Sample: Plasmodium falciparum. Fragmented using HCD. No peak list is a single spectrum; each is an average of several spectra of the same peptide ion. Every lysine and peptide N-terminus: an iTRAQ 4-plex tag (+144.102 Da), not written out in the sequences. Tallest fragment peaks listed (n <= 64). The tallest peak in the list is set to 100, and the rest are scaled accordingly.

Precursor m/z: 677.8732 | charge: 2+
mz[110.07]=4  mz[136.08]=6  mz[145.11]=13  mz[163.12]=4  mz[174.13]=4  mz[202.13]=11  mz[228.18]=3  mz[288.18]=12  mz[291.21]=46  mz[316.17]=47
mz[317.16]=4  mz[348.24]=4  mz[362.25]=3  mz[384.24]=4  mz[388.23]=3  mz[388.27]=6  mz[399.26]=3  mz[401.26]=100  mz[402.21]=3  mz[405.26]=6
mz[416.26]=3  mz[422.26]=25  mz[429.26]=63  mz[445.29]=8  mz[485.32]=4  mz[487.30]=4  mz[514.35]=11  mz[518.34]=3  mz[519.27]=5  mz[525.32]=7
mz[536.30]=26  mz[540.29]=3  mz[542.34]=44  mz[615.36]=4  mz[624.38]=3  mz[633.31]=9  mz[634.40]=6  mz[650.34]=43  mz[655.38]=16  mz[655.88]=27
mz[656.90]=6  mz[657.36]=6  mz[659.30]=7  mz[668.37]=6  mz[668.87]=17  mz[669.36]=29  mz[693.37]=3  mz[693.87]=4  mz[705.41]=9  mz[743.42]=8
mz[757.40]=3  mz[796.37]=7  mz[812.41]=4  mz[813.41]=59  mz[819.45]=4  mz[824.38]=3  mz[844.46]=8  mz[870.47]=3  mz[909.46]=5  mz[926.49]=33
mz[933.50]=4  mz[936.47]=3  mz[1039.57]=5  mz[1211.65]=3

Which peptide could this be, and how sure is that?
1) GNIIYNNMK - 99%

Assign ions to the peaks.
136.08  imm Y
145.11  tag ion
174.13  a1
202.13  b1
288.18  a2
291.21  y1
316.17  b2
317.16  y4-NH3^2
401.26  a3
422.26  y2
429.26  b3
514.35  a4
519.27  y3-NH3
525.32  b4-NH3
536.30  y3
542.34  b4
633.31  y4-NH3
650.34  y4
668.87  prec-H2O^2
669.36  prec-NH3^2
705.41  b5
796.37  y5-NH3
813.41  y5
819.45  b6
909.46  y6-NH3
926.49  y6
933.50  b7
1039.57  y7

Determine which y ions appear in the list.
y1, y2, y3, y4, y5, y6 and y7.

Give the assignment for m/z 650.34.
The annotation at m/z 650.34 is y4, which stands for the last 4 residues (NNMK), charge 1+.